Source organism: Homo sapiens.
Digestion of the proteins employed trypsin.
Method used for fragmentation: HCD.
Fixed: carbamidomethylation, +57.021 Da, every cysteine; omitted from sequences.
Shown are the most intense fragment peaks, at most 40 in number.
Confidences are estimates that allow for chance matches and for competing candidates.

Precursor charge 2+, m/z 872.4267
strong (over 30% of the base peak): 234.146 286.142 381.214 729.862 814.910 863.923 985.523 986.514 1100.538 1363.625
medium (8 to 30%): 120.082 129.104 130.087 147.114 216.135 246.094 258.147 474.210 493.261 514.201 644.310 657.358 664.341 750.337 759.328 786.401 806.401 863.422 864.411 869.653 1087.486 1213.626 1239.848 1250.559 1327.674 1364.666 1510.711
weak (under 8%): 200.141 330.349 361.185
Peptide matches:
* DGIMNLN[+0.9840]GRDYIFSK 99%
Mods: deamidation on N7
Molecular formula: C76H118N20O25S
Calculated monoisotopic mass: 1742.8298 Da
Bond coverage: 12 of 14
Order not fixed by the main ion series: G8-D10
Interpreted peaks: 120.082 imm. F, 129.104 y1-H2O+, 130.087 y1-NH3+, 147.114 y1+, 216.135 y2-H2O+, 234.146 y2+, 246.094 int MN, 258.147 a3+, 286.142 b3+, 381.214 y3+, 493.261 y8++, 514.201 b5-NH3+, 644.310 b6+, 657.358 y5+, 664.341 y11++, 729.862 y12++, 759.328 b7+, 786.401 y13++, 806.401 y14-NH3++, 814.910 y14++, 863.422 precursor-H2O++, 863.923 precursor-NH3++, 985.523 y8+, 1087.486 b10+, 1100.538 y9+, 1213.626 y10+, 1250.559 b11+, 1327.674 y11+, 1363.625 b12+, 1510.711 b13+